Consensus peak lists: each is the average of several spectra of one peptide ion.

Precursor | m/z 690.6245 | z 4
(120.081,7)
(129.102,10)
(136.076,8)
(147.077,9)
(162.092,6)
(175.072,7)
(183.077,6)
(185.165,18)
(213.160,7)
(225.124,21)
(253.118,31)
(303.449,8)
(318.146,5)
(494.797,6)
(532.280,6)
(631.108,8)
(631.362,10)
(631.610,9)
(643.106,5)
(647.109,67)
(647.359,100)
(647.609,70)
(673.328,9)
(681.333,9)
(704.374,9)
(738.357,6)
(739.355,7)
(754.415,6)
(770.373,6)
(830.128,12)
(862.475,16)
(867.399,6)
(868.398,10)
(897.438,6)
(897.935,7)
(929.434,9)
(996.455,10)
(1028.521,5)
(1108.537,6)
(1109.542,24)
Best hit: SSPGGLLNM[+15.9949]VSKRPTTEPLKEVQFK (0.60)
Assignments:
(120.081,7) "F immonium"
(129.102,10) "y1-H2O"
(136.076,8) "unknown"
(147.077,9) "a2"
(162.092,6) "unknown"
(175.072,7) "b2"
(183.077,6) "unknown"
(185.165,18) "unknown"
(213.160,7) "unknown"
(225.124,21) "unknown"
(253.118,31) "unknown"
(303.449,8) "unknown"
(318.146,5) "unknown"
(494.797,6) "y8++"
(532.280,6) "unknown"
(631.108,8) "unknown"
(631.362,10) "unknown"
(631.610,9) "unknown"
(643.106,5) "unknown"
(647.109,67) "y23++++"
(647.359,100) "y23++++ 13C"
(647.609,70) "y23++++ 13C2"
(673.328,9) "unknown"
(681.333,9) "unknown"
(704.374,9) "unknown"
(738.357,6) "unknown"
(739.355,7) "unknown"
(754.415,6) "y19+++"
(770.373,6) "unknown"
(830.128,12) "y22+++"
(862.475,16) "y23+++"
(867.399,6) "unknown"
(868.398,10) "unknown"
(897.438,6) "unknown"
(897.935,7) "unknown"
(929.434,9) "unknown"
(996.455,10) "unknown"
(1028.521,5) "unknown"
(1108.537,6) "unknown"
(1109.542,24) "unknown"

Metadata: The origin of the sample is Escherichia coli. Peptide fragmentation: HCD.